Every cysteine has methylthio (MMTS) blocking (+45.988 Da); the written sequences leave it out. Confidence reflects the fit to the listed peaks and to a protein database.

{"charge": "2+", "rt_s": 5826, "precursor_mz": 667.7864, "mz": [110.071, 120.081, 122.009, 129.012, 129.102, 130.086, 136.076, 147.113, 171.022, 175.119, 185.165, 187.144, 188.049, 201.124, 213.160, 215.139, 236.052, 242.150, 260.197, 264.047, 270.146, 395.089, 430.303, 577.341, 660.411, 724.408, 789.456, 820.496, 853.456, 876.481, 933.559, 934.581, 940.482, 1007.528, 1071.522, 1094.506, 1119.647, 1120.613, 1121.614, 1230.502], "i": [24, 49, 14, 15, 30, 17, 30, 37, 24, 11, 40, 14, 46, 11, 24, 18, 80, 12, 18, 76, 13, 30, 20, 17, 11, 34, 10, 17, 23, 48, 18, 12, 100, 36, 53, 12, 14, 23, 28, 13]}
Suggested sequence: NCMSEFM[Oxidation]GLIK [near certain, 99%]
Mods: oxidation on M7 | Formula: C55H91N13O17S4 | Share of listed intensity explained: 61% | Cleavages seen: 8 of 10 | From protein: Homogentisate 1,2-dioxygenase (Hgd, A6IR88) | Residues: 337-347 | Order not shown by the fragments: N1-C2, G8-L9
Fragment ions: 120.081 is immonium F, 129.102 is y1-H2O, 130.086 is y1-NH3, 147.113 is y1, 236.052 is a2, 260.197 is y2, 264.047 is b2, 395.089 is b3, 430.303 is y4, 577.341 is y5, 660.411 is y6-CH4SO, 724.408 is y6, 789.456 is y7-CH4SO, 853.456 is y7, 876.481 is y8-CH4SO, 940.482 is y8, 1007.528 is y9-CH4SO, 1071.522 is y9

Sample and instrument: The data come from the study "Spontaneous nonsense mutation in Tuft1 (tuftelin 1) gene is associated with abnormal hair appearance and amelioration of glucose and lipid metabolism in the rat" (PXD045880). The sample under study is from Rattus norvegicus. Conditions of this sample: strain: BXH6 recombinant inbred; material: liver; genotype: wild type. Proteolysis: trypsin. Spectra were recorded on Orbitrap Exploris 480 using HCD fragmentation.